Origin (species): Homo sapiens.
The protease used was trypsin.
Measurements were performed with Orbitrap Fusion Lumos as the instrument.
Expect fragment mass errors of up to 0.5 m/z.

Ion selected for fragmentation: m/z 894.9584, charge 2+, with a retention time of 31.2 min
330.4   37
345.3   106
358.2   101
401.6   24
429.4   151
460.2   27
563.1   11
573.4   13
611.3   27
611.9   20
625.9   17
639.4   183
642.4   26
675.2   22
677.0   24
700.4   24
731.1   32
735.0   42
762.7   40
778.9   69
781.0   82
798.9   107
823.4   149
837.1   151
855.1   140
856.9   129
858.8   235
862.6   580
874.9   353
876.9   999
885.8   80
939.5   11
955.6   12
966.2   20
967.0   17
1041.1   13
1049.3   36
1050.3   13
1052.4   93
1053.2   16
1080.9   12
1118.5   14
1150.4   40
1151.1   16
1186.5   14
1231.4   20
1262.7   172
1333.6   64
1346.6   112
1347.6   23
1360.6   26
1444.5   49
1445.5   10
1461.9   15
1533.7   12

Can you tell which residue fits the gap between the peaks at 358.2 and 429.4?
gap=71.2; residue=alanine (A); residue mass=71.0

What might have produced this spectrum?
(tmt)-QAPLPSPES(ph)LDLGR, confident

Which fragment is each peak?
mz,ion
639.4,b4+
1262.7,y12-H3PO4+
429.4,b2+
823.4,b6+
1346.6,b11-H3PO4+
345.3,y3+
358.2,b1+
1052.4,y10-H3PO4+
885.8,parent-H2O++
1333.6,y13-H3PO4+
1444.5,b11+
1150.4,y10+
330.4,a1+
1049.3,b8+
611.3,a4+
460.2,y4+
1360.6,y12+
642.4,y6-H3PO4+
1347.6,b11-H3PO4+ 13C
1231.4,b10-H3PO4+
966.2,y8+
1053.2,y10-H3PO4+ 13C
1118.5,b9-H3PO4+
1050.3,b8+ 13C
955.6,y9-H3PO4+
1445.5,b11+ 13C

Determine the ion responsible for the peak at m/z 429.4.
That's b2+ at m/z 429.4, in other words the first 2 residues (QA), charge 1+.